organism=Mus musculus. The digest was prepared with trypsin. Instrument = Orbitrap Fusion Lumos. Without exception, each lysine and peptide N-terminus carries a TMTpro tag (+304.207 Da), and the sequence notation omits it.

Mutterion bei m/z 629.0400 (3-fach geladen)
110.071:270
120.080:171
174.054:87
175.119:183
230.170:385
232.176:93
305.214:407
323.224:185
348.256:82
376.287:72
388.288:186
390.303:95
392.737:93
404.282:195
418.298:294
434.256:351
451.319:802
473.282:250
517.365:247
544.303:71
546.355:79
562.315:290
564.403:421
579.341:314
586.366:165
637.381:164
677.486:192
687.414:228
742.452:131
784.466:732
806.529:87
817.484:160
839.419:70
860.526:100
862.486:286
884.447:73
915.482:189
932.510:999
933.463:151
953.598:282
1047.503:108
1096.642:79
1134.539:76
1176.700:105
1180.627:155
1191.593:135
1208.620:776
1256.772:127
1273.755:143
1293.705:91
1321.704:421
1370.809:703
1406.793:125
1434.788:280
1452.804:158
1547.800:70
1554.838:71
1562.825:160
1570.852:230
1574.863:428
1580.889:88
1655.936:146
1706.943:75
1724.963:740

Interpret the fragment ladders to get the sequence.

Neutral mass 1884.098 Da (precursor m/z 629.0400, 3+).

y ions, from the C-terminus, starting at water plus a proton (19.018):
y1 451.319: +432.301 = K(+304.21)
y2 564.403: +113.084 = L/I
y3 677.486: +113.083 = L/I
y4 806.529: +129.043 = E
y5 953.598: +147.069 = F
Taking the last y ion from MH+ leaves 931.51 = residues left unassigned

The b series goes from the N-terminus, and its starting value is a proton (1.007):
b1 418.298: +417.291 = L/I with the terminal +304.21
b2 546.355: +128.057 = Q
b4 817.484: +271.129 = maybe D + R; order not shown
b5 932.510: +115.026 = D
b7 1208.620: +276.110 = maybe E + F; order not shown
b8 1321.704: +113.084 = L/I
b9 1434.788: +113.084 = L/I
Final b -> MH+ less water: 432.31 = K(+304.21)

These singly charged ions give only part of the sequence: LQ[gap 271.129]DFELLK. Leu and Ile weigh the same, so both are written L.

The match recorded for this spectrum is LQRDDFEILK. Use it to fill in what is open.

271.129 = RD (calculated 271.128)
Peptide mass: 1884.097 Da (calculated).

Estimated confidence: confident, 99%
Explained peaks: 120.08 Imm-F; 305.21 whole tag; 390.30 a1; 418.30 b1; 451.32 y1; 546.36 b2; 564.40 y2; 677.49 y3; 806.53 y4; 817.48 b4; 915.48 b5-NH3; 932.51 b5; 953.60 y5; 1180.63 a7; 1191.59 b7-NH3; 1208.62 b7; 1293.71 a8; 1321.70 b8; 1406.79 a9; 1434.79 b9